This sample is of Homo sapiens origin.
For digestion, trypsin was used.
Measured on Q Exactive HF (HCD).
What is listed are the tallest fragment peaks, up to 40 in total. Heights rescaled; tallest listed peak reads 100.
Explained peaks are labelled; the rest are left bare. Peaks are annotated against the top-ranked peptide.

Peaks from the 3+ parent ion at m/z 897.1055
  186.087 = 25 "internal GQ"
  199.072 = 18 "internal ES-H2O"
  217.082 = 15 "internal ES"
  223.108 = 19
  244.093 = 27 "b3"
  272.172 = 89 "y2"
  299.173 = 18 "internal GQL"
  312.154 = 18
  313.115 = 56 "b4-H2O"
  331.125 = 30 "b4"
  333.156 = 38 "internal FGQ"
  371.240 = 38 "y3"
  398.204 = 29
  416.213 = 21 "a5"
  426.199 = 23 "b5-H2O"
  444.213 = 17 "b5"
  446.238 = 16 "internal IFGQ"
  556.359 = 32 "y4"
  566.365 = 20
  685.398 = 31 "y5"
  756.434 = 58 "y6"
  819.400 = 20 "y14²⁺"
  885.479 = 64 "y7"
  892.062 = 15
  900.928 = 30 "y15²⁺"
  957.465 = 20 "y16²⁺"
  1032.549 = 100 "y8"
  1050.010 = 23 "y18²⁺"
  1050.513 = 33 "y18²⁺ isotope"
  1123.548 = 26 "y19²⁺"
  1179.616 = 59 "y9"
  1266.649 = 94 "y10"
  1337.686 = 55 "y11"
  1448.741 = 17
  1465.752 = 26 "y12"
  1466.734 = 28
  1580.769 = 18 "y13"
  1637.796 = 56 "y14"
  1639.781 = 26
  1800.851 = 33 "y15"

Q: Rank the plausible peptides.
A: GGESIFGQLYGDQASFFEAEK[Carbamidomethyl]VPR
Est. probability: 0.85
Other possibilities: none found

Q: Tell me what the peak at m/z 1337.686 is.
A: m/z: 1337.686 | Ion: y11 | Description: the last 11 residues (ASFFEAEKVPR), charge 1+

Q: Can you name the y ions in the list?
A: y2, y3, y4, y5, y6, y7, y8, y9, y10, y11, y12, y13, y14, y15, y16, y18 and y19.

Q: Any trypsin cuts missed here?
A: Missed cleavages: none.

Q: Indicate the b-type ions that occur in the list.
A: b3, b4 and b5.